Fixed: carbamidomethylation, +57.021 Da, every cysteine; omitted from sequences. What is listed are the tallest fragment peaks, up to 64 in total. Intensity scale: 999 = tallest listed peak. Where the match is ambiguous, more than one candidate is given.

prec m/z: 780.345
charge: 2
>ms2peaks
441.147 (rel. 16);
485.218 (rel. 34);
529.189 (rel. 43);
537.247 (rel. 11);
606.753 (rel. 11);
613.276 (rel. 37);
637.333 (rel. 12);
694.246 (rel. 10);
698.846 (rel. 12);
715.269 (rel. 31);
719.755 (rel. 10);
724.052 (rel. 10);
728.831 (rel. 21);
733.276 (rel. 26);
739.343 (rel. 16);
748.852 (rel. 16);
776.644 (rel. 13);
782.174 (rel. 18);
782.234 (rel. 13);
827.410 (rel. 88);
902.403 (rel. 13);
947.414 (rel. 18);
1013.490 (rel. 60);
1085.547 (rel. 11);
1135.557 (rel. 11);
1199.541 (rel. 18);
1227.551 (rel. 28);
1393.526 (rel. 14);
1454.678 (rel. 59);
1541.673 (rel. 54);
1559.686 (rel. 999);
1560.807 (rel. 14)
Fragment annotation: 485.22 = y3, 529.19 = b6-H2O, 613.28 = y4, 715.27 = b7-H2O, 733.28 = b7, 827.41 = y5, 947.41 = b8, 1013.49 = y6, 1135.56 = y8-CH4SO, 1199.54 = y8, 1559.69 = parent
Possible peptides:
1. ESGSDAWK(hib)QYM(ox)R | low, 40%
2. another sequence or form | low, 60%

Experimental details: Sampled organism(s): Mus musculus. Sample details: material: kidney. The proteins were cleaved with trypsin. Instrument for these spectra: timsTOF Pro. Multiply charged fragments may be listed at their singly charged m/z, since the data were charge-deconvoluted.